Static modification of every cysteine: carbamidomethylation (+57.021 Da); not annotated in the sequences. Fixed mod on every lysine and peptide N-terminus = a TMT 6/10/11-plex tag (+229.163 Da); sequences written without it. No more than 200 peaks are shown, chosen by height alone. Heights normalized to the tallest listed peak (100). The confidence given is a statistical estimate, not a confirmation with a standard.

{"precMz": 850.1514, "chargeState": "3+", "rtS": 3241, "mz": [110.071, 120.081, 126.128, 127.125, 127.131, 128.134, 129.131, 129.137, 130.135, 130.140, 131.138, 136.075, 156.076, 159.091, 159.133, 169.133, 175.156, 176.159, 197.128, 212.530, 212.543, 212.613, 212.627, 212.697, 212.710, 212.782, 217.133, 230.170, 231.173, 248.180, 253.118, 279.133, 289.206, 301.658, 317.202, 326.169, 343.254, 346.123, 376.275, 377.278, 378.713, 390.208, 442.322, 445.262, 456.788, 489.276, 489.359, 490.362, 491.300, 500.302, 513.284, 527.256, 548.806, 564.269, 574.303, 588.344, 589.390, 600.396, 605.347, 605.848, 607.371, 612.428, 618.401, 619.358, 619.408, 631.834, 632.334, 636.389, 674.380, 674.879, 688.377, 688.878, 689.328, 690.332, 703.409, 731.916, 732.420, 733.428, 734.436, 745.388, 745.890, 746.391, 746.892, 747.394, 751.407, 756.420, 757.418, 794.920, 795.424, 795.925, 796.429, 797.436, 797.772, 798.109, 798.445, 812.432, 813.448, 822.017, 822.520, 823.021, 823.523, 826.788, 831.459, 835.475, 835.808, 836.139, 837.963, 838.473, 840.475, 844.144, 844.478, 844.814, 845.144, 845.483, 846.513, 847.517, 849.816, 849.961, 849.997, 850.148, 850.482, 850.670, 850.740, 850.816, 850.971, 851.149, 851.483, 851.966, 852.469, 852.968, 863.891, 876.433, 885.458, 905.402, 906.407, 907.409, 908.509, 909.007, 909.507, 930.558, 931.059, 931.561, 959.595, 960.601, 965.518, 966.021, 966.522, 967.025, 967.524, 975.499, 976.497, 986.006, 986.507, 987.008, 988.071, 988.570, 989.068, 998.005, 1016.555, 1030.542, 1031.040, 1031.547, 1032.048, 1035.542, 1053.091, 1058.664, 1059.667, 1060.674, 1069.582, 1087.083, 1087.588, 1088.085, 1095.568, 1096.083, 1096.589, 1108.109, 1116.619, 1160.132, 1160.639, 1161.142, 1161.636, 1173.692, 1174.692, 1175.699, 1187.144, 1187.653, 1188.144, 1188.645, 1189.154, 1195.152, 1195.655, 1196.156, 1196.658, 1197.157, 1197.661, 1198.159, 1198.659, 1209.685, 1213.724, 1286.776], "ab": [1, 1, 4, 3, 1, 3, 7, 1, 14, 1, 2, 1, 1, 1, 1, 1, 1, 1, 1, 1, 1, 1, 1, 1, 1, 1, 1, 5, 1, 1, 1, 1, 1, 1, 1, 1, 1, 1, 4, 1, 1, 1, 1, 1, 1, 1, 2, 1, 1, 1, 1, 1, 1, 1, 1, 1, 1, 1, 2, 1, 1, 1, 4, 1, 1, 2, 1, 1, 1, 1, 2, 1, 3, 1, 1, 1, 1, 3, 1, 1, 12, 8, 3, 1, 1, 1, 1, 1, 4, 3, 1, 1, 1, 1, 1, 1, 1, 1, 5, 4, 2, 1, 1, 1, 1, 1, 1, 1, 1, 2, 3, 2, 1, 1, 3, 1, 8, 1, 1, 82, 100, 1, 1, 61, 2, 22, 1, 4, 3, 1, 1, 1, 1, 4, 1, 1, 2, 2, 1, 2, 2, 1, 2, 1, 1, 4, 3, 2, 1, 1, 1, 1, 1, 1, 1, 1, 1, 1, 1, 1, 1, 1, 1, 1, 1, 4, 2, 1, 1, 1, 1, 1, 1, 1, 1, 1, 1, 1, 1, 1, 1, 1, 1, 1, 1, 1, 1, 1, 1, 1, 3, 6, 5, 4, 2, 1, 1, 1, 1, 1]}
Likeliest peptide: SQEDTDKIDVIIDELK [very strong, 99%]
PTMs: only the fixed ones
Elemental formula: C103[13C]12H193N22[15N]3O38
Monoisotopic mass: 2547.4252 Da
Precursor error: +2.8 ppm
Order not shown by the fragments: T5-D6
What each peak is: reporter at 126.128, reporter at 127.125, reporter at 127.131, reporter at 128.134, reporter at 129.131, reporter at 129.137, reporter at 130.135, reporter at 130.140, reporter at 131.138, cleaved tag at 230.170, cleaved tag isotope at 231.173, a1+ at 289.206, b1+ at 317.202, internal EDT at 346.123, y1+ at 376.275, y1+ isotope at 377.278, b2+ at 445.262, y2+ at 489.359, y2+ isotope at 490.362, b3+ at 574.303, y3-H2O+ at 600.396, y3+ at 618.401, y3+ isotope at 619.408, b7++ at 631.834, b7++ isotope at 632.334, b8++ at 688.377, b8++ isotope at 688.878, b4+ at 689.328, b4+ isotope at 690.332, y4+ at 733.428, y4+ isotope at 734.436, b9++ at 745.890, b9++ isotope at 746.391, b9++ 2nd isotope at 746.892, b9++ 3rd isotope at 747.394, b10++ at 795.424, b10++ isotope at 795.925, b10++ 2nd isotope at 796.429, y10++ at 822.520, y10++ isotope at 823.021, y10++ 2nd isotope at 823.523, parent-H2O+++ at 844.144, parent-H2O+++ isotope at 844.478, parent-H2O+++ 2nd isotope at 844.814, parent-H2O+++ 3rd isotope at 845.144, y5+ at 846.513, y5+ isotope at 847.517, parent+++ at 850.148, parent+++ isotope at 850.482, parent+++ 2nd isotope at 850.816, parent+++ 3rd isotope at 851.149, b11++ at 851.966, b11++ isotope at 852.469, b11++ 2nd isotope at 852.968, b6+ at 905.402, b6+ isotope at 906.407, b6+ 2nd isotope at 907.409, b12++ at 908.509, b12++ isotope at 909.007, b12++ 2nd isotope at 909.507, y12++ at 930.558, y12++ isotope at 931.059, y12++ 2nd isotope at 931.561, y6+ at 959.595, y6+ isotope at 960.601, b13++ at 966.021, b13++ isotope at 966.522, b13++ 2nd isotope at 967.025, b13++ 3rd isotope at 967.524, y13++ at 988.071, y13++ isotope at 988.570, y13++ 2nd isotope at 989.068, b14++ at 1030.542, b14++ isotope at 1031.040, b14++ 2nd isotope at 1031.547, b14++ 3rd isotope at 1032.048, y7+ at 1058.664, y7+ isotope at 1059.667, y7+ 2nd isotope at 1060.674, b15++ at 1087.083, b15++ isotope at 1087.588, b15++ 2nd isotope at 1088.085, y15-NH3++ at 1108.109, y15++ at 1116.619, y8+ at 1173.692, y8+ isotope at 1174.692, y8+ 2nd isotope at 1175.699, y9+ at 1286.776

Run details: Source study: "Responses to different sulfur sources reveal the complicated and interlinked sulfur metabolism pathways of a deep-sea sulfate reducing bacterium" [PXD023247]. This one is from Oceanidesulfovibrio marinus. Recorded for this sample: run type: fraction series; strain: CS1; material: cells. Proteins were proteolysed with trypsin. Run on Q Exactive Plus, fragmented with HCD.